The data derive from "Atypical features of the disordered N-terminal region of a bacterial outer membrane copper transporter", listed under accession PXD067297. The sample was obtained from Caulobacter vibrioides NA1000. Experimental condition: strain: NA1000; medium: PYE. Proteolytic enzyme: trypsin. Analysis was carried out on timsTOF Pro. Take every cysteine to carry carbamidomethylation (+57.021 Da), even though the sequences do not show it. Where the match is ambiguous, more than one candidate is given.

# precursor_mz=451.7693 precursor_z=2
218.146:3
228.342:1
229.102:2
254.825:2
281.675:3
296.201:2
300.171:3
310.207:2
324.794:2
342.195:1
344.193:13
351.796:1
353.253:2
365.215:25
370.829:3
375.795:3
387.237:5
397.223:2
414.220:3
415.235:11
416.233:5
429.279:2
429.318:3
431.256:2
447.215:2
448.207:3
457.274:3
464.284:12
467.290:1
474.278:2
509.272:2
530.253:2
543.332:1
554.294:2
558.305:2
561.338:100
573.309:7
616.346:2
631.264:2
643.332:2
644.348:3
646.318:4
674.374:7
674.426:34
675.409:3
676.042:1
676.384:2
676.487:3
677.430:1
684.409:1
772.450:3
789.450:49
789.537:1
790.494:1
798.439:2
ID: IDIPVFAK
Certainty: very strong
Other possibilities: none
PTMs: none; Molecular formula: C44H71N9O11; Protein: Probable glycine dehydrogenase (decarboxylating) subunit 1 (gcvPA, B8H4V4); Position in protein: 433-440; Measured neutral mass: 901.524 Da; Termini: one end was not made by the enzyme; Order not shown by the fragments: A7-K8
Fragment assignments: 561.338: y5 | 789.450: y7 | 674.426: y6 | 365.215: y3 | 344.193: int. PVF | 464.284: y4 | 415.235: int. PVFA | 218.146: y2